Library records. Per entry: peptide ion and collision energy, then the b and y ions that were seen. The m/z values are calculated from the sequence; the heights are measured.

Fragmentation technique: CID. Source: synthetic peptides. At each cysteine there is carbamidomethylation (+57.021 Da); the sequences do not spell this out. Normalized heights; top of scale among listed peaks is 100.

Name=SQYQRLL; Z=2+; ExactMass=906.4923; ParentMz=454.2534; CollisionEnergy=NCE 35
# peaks
132.102|1 y(1)+
216.098|46 b(2)+
245.186|4 y(2)+
332.164|3 b(5)++
346.708|3 y(5)++
379.161|14 b(3)+
388.706|23 b(6)++
401.287|15 y(3)+
410.737|2 y(6)++
507.220|4 b(4)+
529.346|21 y(4)+
663.321|7 b(5)+
692.409|100 y(5)+
776.405|12 b(6)+
END

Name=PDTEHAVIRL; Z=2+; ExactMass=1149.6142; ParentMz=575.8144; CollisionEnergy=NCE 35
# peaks
213.087|9 b(2)+
286.200|2 y(5)++
288.203|11 y(2)+
290.622|2 b(5)++
314.135|7 b(3)+
326.140|2 b(6)++
354.729|18 y(6)++
375.674|3 b(7)++
401.287|17 y(3)+
419.251|4 y(7)++
432.217|3 b(8)++
443.177|20 b(4)+
469.775|41 y(8)++
500.355|35 y(4)+
510.267|100 b(9)++
527.288|16 y(9)++
571.393|15 y(5)+
651.273|10 b(6)+
708.452|32 y(6)+
750.342|10 b(7)+
837.494|7 y(7)+
863.426|8 b(8)+
938.542|8 y(8)+
1019.527|2 b(9)+
1053.569|2 y(9)+
END

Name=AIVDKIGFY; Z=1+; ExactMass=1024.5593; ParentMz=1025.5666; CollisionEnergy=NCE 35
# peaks
399.224|7 b(4)+
499.255|2 y(4)+
527.319|17 b(5)+
627.350|14 y(5)+
640.403|74 b(6)+
697.424|23 b(7)+
742.377|16 y(6)+
841.445|9 y(7)+
844.493|100 b(8)+
END

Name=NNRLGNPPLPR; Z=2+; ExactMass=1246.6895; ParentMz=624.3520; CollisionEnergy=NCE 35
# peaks
229.093|5 b(2)+
272.172|15 y(2)+
290.184|3 y(5)++
335.175|2 b(6)++
375.716|7 y(7)++
383.701|4 b(7)++
385.194|16 b(3)+
432.259|9 y(8)++
482.309|12 y(4)+
488.770|11 b(9)++
498.278|5 b(4)+
510.309|16 y(9)++
537.296|5 b(10)++
555.300|7 b(5)+
567.331|29 y(10)++
579.361|100 y(5)+
669.343|53 b(6)+
693.404|11 y(6)+
750.426|36 y(7)+
766.395|5 b(7)+
863.510|48 y(8)+
976.532|47 b(9)+
1019.611|2 y(9)+
1073.585|9 b(10)+
1133.654|2 y(10)+
END

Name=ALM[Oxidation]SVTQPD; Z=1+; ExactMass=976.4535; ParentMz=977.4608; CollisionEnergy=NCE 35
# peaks
332.164|2 b(3)+
419.196|2 b(4)+
518.264|20 b(5)+
619.312|11 b(6)+
747.371|100 b(7)+
844.423|5 b(8)+
END